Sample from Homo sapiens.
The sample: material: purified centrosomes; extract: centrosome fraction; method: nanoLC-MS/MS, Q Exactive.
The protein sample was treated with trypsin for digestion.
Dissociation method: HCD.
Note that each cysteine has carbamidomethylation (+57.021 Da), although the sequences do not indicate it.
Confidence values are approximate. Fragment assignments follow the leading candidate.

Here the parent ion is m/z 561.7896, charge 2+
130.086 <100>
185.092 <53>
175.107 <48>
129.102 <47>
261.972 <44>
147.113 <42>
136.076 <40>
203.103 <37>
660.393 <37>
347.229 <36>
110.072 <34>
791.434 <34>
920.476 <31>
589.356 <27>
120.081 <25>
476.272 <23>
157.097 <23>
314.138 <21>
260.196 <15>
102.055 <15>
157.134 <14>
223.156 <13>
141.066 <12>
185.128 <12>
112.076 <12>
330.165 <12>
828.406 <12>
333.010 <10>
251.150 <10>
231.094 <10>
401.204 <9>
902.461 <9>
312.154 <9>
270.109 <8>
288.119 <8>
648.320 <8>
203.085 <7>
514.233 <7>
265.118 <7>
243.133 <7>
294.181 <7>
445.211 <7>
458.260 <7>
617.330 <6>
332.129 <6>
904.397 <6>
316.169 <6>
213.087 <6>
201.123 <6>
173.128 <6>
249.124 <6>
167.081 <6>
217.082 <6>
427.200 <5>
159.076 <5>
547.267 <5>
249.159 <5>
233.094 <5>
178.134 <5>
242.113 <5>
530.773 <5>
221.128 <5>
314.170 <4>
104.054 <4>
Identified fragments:
147.113,y1
260.196,y2
347.229,y3
476.272,y4
589.356,y5
660.393,y6
791.434,y7
920.476,y8
203.103,b2
129.102,y1-H2O
130.086,y1-NH3
458.260,y4-H2O
902.461,y8-H2O
185.092,b2-H2O
314.138,b3-H2O
175.107,a2
157.134,int(AL-CO)
173.128,int(SL-CO)
185.128,int(AL)
201.123,int(SL)
203.085,int(MA)
217.082,int(ES)
243.133,int(LE)
312.154,int(LES-H2O)
314.170,int(ALE)
316.169,int(MAL)
330.165,int(LES)
332.129,int(EMA)
401.204,int(ALES)
445.211,int(EMAL)
102.055,imm. E
104.054,imm. M
Peptide matches:
  TTEMALESLK - 0.99
Molecular formula: C47H83N11O18S
Precursor mass error: +0.7 ppm
Share of listed intensity explained: 66%
Backbone bonds with an ion: 8 of 9
Protein: Centrosomal protein of 152 kDa (CEP152, O94986)
Position in protein: 331-340
Neutral mass: 1121.565 Da
Order not fixed by the main ion series: none